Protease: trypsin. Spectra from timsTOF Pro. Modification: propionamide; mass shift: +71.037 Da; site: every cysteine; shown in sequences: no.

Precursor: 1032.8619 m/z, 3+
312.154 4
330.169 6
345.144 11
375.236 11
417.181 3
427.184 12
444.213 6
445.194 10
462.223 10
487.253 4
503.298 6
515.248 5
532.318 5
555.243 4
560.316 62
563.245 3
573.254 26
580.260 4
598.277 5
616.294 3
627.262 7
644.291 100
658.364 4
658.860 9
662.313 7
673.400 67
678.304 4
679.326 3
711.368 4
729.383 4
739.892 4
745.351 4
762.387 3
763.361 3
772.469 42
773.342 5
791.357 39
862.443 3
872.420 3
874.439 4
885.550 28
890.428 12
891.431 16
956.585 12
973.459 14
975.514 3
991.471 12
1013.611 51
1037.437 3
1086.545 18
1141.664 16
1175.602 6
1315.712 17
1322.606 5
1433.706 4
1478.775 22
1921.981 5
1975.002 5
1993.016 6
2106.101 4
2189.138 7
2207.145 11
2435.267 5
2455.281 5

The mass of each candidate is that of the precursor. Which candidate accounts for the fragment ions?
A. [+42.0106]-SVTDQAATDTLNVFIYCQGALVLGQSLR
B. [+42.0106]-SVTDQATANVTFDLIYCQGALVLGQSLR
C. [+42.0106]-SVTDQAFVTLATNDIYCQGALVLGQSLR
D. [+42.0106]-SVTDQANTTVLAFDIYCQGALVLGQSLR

It's C: [+42.0106]-SVTDQAFVTLATNDIYCQGALVLGQSLR. The matched b and y ions number 17 for A, 17 for B, 25 for C and 17 for D.

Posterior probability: 0.99
Identified fragments:
- 644.291: b6
- 673.400: y6
- 560.316: y5
- 1013.611: y10
- 772.469: y7
- 791.357: b7
- 885.550: y8
- 573.254: b5
- 1478.775: y13
- 1086.545: b10-18
- 1315.712: y12
- 1141.664: y11
- 973.459: b9-18
- 956.585: y9
- 427.184: b4-18
- 890.428: b8
- 991.471: b9
- 375.236: y3
- 2207.145: y20
- 445.194: b4
- 2189.138: y20-18
- 627.262: b6-17
- 1993.016: y18
- 1175.602: b11
- 330.169: b3
- 503.298: y4
- 2435.267: y22-18
- 1921.981: y17
- 1975.002: y18-18
- 773.342: b7-18
- 312.154: b3-18
- 739.892: y13^2+
- 2106.101: y19
- 658.364: y12^2+
- 555.243: b5-18
- 872.420: b8-18
- 616.294: a6
- 763.361: a7